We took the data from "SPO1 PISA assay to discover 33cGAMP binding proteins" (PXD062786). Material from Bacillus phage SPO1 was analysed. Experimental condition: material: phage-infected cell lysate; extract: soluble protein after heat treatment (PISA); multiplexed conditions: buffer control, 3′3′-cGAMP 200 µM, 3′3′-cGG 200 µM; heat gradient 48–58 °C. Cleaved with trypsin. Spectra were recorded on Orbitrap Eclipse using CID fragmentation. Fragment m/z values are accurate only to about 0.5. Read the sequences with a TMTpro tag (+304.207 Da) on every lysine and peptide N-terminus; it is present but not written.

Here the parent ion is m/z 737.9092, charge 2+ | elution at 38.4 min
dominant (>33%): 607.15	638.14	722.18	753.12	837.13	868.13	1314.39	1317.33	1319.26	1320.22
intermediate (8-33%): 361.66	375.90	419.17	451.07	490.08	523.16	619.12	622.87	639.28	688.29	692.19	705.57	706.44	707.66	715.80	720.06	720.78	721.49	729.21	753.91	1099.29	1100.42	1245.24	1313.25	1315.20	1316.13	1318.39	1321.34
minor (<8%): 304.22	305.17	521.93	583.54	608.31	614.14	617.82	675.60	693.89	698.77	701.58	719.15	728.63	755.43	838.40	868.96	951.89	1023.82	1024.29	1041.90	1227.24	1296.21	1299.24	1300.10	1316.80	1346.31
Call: AFDDDRK, very strong
Chemical formula: C52[13C]14H105N13[15N]4O20
Calculated mass: 1473.8073 Da
Intensity explained: 43%
Bonds covered: 6 of 6
Residues the ladder does not order: none
Annotation: 375.90 (b(1)+) | 419.17 (y(4)++) | 451.07 (y(1)+) | 523.16 (b(2)+) | 607.15 (y(2)+) | 608.31 (y(2)+ isotope) | 638.14 (b(3)+) | 639.28 (b(3)+ isotope) | 722.18 (y(3)+) | 728.63 (prec-H2O++) | 753.12 (b(4)+) | 837.13 (y(4)+) | 868.13 (b(5)+) | 868.96 (b(5)+ isotope) | 1024.29 (b(6)+) | 1099.29 (y(6)+) | 1100.42 (y(6)+ isotope)